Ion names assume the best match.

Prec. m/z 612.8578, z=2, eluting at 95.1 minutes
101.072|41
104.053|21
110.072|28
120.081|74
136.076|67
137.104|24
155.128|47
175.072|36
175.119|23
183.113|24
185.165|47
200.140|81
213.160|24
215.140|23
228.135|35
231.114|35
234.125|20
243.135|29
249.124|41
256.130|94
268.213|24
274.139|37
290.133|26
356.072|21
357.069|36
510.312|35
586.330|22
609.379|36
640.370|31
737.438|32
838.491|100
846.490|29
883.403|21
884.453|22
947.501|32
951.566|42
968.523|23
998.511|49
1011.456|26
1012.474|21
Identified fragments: {"y1 +K(+8.01)": 155.128, "y2 +L": 268.213, "y4 +NQ": 510.312, "y5 +V": 609.379, "y6 +Q": 737.438, "y7 +T": 838.491, "y8 +L": 951.566, "b2 +SS": 175.072, "b3 +V": 274.139, "b3-18": 256.130, "Imm-Q": 101.072}
Leading candidate: SSVLTQVNQLK(+8.01)
Match probability: 0.99
Not ruled out: none
Mods: a heavy SILAC label on K11; Chemical formula: C46[13C]6H93N13[15N]2O18; Theoretical neutral mass: 1223.6965 Da; Mass error: +3.7 ppm; Share of listed intensity explained: 35%; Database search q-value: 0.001; From protein: Nesprin-2 (SYNE2, Q8WXH0); Location: 5259-5269; Organism: Homo sapiens; Measured neutral mass: 1223.701 Da

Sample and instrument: Organism: Homo sapiens. Recorded for this sample: strain: MKN-74; material: cells; health: stomach cancer; fraction: fraction 7. Digestion enzyme: trypsin. Setup: Q Exactive, HCD.